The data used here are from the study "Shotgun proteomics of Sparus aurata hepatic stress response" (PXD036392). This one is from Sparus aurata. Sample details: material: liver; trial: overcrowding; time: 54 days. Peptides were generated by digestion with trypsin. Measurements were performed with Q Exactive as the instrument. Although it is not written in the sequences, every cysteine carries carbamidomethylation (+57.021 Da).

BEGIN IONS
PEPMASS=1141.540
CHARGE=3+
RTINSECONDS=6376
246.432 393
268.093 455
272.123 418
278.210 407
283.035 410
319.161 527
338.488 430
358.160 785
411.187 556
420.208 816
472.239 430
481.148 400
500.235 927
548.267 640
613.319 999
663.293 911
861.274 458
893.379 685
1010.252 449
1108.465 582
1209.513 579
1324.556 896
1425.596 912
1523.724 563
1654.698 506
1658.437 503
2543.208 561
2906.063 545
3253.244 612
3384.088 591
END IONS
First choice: EVEAAIVELKPETMLDTQTDTNTTEDQTDGK (prob. 90%)
Formula: C141H232N36O60S; Calculated mass: 3421.5930 Da; Explained intensity: 62%; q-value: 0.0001; Source protein: GTPase activating protein (SH3 domain) binding protein 1 (G3BP1, A0A671US19); Position in protein: 205-235; Stretches of unproven order: E1-E3, V7-D16, T17-Q18, N22-T23, T24-E25, D29-K31
Fragment annotation: [(613.319, "b6"), (500.235, "b5"), (1425.596, "y13"), (663.293, "y6"), (1324.556, "y12"), (420.208, "y4"), (358.160, "b3"), (893.379, "y8"), (548.267, "y5"), (1108.465, "y10"), (1209.513, "y11"), (411.187, "b4-H2O"), (319.161, "y3"), (1654.698, "y15"), (472.239, "a5"), (272.123, "int EAA")]